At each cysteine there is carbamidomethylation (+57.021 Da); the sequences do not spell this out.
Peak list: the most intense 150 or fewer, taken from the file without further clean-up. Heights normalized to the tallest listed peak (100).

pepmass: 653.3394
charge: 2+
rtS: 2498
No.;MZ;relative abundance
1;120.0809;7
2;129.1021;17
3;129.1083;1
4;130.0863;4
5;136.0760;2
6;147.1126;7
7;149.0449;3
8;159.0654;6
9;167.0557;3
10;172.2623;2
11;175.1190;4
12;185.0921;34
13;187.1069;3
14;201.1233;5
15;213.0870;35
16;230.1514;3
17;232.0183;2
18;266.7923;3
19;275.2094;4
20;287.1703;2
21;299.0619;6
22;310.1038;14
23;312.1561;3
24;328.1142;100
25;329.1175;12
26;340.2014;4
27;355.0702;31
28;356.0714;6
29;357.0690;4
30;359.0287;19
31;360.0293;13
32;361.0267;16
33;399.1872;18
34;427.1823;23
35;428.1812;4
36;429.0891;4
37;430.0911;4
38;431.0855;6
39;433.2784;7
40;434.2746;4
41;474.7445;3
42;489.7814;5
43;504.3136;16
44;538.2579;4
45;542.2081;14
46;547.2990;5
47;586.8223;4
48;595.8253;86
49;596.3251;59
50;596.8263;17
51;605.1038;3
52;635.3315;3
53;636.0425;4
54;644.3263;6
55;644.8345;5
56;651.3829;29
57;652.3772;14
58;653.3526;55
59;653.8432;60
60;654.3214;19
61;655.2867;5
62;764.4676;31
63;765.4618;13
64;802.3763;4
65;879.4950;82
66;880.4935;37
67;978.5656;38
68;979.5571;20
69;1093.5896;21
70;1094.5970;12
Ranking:
#1 DPDVDLFAGTKK: near certain, 99%
Modifications: none
Share of listed intensity explained: 67%
Order not shown by the fragments: G9-T10
What each peak is: 120.0809 -> immonium F, 129.1021 -> y1-H2O, 130.0863 -> y1-NH3, 147.1126 -> y1, 185.0921 -> a2, 213.0870 -> b2, 230.1514 -> internal TK, 275.2094 -> y2, 287.1703 -> internal GTK, 310.1038 -> b3-H2O, 312.1561 -> internal PDV, 328.1142 -> b3, 329.1175 -> b3 iso1, 399.1872 -> a4, 427.1823 -> b4, 433.2784 -> y4, 489.7814 -> y9 2+, 504.3136 -> y5, 542.2081 -> b5, 547.2990 -> y10 2+, 586.8223 -> y11-H2O 2+, 595.8253 -> y11 2+, 596.3251 -> y11 2+ iso1, 596.8263 -> y11 2+ iso2, 651.3829 -> y6, 764.4676 -> y7, 879.4950 -> y8, 880.4935 -> y8 iso1, 978.5656 -> y9, 1093.5896 -> y10, 1094.5970 -> y10 iso1

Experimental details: The origin of the sample is Homo sapiens. The peptide ions were fragmented by HCD.